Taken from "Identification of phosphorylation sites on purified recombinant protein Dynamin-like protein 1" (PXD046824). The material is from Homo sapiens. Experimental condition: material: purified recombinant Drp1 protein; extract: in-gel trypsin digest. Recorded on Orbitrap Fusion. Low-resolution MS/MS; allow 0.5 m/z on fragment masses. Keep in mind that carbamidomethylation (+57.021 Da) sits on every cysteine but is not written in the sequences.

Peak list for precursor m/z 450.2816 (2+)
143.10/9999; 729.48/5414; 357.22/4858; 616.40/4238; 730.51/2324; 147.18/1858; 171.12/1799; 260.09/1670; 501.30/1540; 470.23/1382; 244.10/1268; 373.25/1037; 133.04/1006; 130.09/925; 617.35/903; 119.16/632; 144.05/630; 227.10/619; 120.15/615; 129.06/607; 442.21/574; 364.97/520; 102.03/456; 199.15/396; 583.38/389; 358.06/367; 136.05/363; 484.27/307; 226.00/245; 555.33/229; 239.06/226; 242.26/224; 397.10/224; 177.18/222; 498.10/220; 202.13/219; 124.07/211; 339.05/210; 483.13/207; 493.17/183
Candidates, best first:
- AVLQDIIK (80%)
- another sequence or form (20%)
Precursor neutral mass: 898.549 Da
Ion assignments:
129.06	y1-H2O
130.09	y1-NH3
143.10	a2
147.18	y1
171.12	b2
242.26	y2-H2O
260.09	y2
373.25	y3
470.23	y4-H2O
616.40	y5
617.35	y5 13C
729.48	y6
730.51	y6 13C